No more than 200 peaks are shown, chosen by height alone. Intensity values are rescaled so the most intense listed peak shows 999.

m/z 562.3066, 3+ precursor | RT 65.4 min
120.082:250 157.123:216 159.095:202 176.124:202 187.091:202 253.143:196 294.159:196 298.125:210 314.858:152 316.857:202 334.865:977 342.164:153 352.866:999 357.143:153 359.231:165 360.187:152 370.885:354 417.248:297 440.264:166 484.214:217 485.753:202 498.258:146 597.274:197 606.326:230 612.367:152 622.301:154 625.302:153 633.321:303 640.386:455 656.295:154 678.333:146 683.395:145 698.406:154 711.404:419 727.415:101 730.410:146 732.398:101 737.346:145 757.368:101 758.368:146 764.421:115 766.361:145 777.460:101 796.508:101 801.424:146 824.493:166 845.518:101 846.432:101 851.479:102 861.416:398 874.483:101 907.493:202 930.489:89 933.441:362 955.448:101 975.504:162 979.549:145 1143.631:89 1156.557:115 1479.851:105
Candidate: TRPLTAALPMTDLER, 0.90
Modifications: none
Formula: C72H125N21O23S
Precursor mass error: +0.1 ppm
Backbone bonds with an ion: 5 of 14
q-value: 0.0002
Organism: Corynebacterium glutamicum
Neutral mass: 1683.898 Da
Ions assigned: 640.386 (b6), 711.404 (b7), 861.416 (y7), 633.321 (y5), 417.248 (y3), 824.493 (b8), 796.508 (a8)

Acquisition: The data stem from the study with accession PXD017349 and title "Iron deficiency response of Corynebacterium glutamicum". The sample is from Corynebacterium glutamicum ATCC 13032. Recorded for this sample: strain: ATCC 13032; genotype: wild type; material: cells; medium: glucose minimal medium; time: late exponential phase; treatment: regular iron; dose: 36 µM iron. Proteins were cut into peptides with trypsin. Instrument of acquisition: TripleTOF 6600.